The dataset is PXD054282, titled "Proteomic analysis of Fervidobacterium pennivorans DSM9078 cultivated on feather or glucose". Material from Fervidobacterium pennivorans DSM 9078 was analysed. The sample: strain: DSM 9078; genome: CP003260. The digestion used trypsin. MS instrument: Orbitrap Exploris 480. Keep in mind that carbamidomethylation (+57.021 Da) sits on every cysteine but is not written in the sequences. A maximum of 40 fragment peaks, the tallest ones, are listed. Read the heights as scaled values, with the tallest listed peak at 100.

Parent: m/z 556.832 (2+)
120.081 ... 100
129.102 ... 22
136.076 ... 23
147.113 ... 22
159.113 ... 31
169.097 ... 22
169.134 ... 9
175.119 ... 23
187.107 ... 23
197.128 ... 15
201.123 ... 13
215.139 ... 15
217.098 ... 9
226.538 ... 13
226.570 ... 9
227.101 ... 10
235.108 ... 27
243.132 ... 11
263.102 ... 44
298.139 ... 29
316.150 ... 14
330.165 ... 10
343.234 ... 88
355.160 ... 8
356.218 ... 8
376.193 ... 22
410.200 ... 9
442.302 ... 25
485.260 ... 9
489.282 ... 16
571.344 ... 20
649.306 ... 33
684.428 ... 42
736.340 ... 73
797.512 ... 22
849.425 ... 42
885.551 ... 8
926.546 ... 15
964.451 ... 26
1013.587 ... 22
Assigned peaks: 147.11 y1 | 343.23 y3 | 442.30 y4 | 571.34 y5 | 684.43 y6 | 797.51 y7 | 926.55 y8 | 1013.59 y9 | 187.11 b2 | 316.15 b3 | 129.10 y1-H2O | 169.10 b2-H2O | 298.14 b3-H2O | 159.11 a2 | 330.17 int. SEI | 356.22 int. EII | 485.26 int. EIIE
Peptide candidates: {"VSEIIEVPVK": "confident, 99%"}
Explained intensity: 43%
Cleavages seen: 8 of 9
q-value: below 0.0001
Protein: Cobalamin biosynthesis protein CobQ (Ferpe_0347, H9UAE5)
Residues: 177-186
Organism: Fervidobacterium pennivorans
Neutral mass: 1111.649 Da
Residues the ladder does not order: P8-V9